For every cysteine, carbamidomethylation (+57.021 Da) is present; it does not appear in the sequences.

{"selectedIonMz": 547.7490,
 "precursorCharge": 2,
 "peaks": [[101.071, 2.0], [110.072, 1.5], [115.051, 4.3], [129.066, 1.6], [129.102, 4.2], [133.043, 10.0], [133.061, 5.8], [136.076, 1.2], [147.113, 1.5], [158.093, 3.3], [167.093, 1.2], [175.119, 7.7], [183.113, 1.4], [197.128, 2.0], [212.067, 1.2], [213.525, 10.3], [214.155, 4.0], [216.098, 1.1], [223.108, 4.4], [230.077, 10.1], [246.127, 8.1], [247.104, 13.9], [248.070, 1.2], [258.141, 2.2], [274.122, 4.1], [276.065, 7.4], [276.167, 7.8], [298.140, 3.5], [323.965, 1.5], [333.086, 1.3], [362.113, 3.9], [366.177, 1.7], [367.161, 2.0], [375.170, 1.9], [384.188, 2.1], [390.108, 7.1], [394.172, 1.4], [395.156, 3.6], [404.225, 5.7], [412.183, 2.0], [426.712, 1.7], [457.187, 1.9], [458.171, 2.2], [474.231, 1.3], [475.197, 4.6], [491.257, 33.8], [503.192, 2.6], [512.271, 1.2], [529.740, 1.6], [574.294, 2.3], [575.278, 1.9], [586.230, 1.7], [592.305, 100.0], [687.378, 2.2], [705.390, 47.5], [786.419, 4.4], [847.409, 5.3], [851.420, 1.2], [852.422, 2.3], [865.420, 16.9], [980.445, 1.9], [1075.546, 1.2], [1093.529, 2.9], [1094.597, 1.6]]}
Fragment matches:
- 101.071: Q immonium
- 115.051: b2
- 133.043: C(cam) immonium
- 158.093: y1-NH3
- 175.119: y1
- 212.067: b3-H2O
- 216.098: internal SQ
- 230.077: b3
- 246.127: internal CL-CO
- 248.070: internal DC-CO
- 274.122: internal CL
- 276.065: internal DC
- 276.167: y2
- 333.086: internal GDC
- 362.113: a4
- 375.170: internal CLT
- 390.108: b4
- 404.225: y3
- 474.231: y4-NH3
- 475.197: a5
- 491.257: y4
- 503.192: b5
- 574.294: y5-H2O
- 575.278: y5-NH3
- 586.230: b6-H2O
- 592.305: y5
- 687.378: y6-H2O
- 705.390: y6
- 847.409: y7-H2O
- 865.420: y7
- 980.445: y8
Call: GGDCLTSQTR
Confidence: 0.99
Modified residues: only the fixed ones | Elemental formula: C41H71N15O18S | Calculated monoisotopic mass: 1093.4822 Da | Mass error: +1.1 ppm | Matched intensity: 77% | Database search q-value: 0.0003 | Protein match: DnaJ homolog subfamily C member 10 (DNAJC10, Q8IXB1) | Position in protein: 267-276

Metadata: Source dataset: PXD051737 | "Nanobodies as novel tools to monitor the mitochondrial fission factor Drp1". The sample was sourced from Homo sapiens. Experimental condition: strain: HEK293; material: cell lysate pull-down (bound fraction); extract: nanotrap immunoprecipitation. Protease: trypsin. These spectra were measured on Q Exactive HF. Fragment peaks have been charge-reduced to 1+ wherever their charge could be determined.